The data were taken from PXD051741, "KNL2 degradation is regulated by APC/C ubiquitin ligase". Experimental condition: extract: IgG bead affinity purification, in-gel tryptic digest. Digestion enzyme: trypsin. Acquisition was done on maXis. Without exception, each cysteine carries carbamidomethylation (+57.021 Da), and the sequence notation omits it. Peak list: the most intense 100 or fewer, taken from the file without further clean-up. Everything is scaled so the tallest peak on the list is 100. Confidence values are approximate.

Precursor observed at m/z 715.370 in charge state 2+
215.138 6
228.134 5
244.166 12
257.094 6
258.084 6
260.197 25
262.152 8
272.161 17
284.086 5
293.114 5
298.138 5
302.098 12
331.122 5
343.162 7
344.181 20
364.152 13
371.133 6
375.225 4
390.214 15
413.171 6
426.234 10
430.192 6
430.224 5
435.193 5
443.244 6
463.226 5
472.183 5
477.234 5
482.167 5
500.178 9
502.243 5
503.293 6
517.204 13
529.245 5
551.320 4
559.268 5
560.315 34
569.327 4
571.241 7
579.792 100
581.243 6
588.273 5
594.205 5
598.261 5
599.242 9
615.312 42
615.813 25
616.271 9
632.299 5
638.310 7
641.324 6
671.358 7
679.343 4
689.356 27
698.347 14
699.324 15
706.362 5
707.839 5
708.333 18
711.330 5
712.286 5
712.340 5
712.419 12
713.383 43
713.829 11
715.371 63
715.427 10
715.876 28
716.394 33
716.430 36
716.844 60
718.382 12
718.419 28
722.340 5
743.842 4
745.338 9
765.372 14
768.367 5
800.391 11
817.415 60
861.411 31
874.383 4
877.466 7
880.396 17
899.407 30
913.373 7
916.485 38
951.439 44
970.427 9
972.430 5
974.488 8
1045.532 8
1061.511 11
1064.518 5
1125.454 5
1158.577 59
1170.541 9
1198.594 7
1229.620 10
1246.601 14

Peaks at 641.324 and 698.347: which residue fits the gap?
The difference is 57.023, which corresponds to glycine (G), residue mass 57.021.

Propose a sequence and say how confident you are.
SIAPSIYGHEDIK 99%

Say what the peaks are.
a3 244.17
y2 260.20
b3 272.16
y3 375.23
b6-H2O 551.32
b6 569.33
y10(2+) 579.79
y11(2+) 615.31
y11(2+) iso1 615.81
y5 641.32
y6 698.35
p-H2O(2+) 706.36
p(2+) 715.37
p(2+) iso1 715.88
y7 861.41
y8 974.49
y10 1158.58
b11 1170.54
y11 1229.62
Probable second peptide in the scan: TIEVEEDEPVKEGEEGEPK, 3+, precursor 715.00. Ions: b2 215.14, b3 344.18, y5 559.27, y7 745.34, y8 874.38, y11 1198.59